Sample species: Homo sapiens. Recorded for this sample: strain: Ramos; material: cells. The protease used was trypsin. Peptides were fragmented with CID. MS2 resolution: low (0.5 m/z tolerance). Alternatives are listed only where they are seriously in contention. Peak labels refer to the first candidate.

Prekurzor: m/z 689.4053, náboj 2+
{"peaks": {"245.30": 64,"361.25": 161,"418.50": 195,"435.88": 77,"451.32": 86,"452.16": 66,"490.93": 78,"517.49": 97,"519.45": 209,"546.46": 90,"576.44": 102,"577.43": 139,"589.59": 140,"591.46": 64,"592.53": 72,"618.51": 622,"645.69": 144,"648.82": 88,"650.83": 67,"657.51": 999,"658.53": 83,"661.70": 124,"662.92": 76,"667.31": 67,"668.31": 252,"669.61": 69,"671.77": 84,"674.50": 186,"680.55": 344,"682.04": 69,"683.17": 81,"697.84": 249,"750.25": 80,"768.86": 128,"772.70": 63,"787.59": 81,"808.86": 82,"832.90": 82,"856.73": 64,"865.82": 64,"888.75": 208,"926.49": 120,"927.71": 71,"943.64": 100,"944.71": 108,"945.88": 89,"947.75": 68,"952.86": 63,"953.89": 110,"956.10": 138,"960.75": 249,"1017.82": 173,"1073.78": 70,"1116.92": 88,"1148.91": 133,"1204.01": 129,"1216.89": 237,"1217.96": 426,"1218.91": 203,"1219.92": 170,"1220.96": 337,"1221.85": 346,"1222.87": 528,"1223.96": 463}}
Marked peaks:
361.25 → y3 +VSR
591.46 → y5 +TE
960.75 → y8 +QQL
418.50 → b1 +[+304.2071]-L
546.46 → b2 +Q
674.50 → b3 +Q
787.59 → b4 +L
888.75 → b5 +T
1017.82 → b6 +E
1116.92 → b7 +V
1204.01 → b8 +S
245.30 → y2-NH3
943.64 → y8-NH3
657.51 → b3-NH3
680.55 → p-H2O(2+)
658.53 → b3-NH3 M+1
Putative peptide: [+304.2071]-LQQLTEVSR 0.99
Mods: a TMTpro tag on the N-terminus
Monoisotopic mass: 1376.7948 Da
Mass error: +0.9 ppm
Source protein: N-acetyltransferase ESCO1 (ESCO1, Q5FWF5)
Residues: 125-133
Stretches of unproven order: none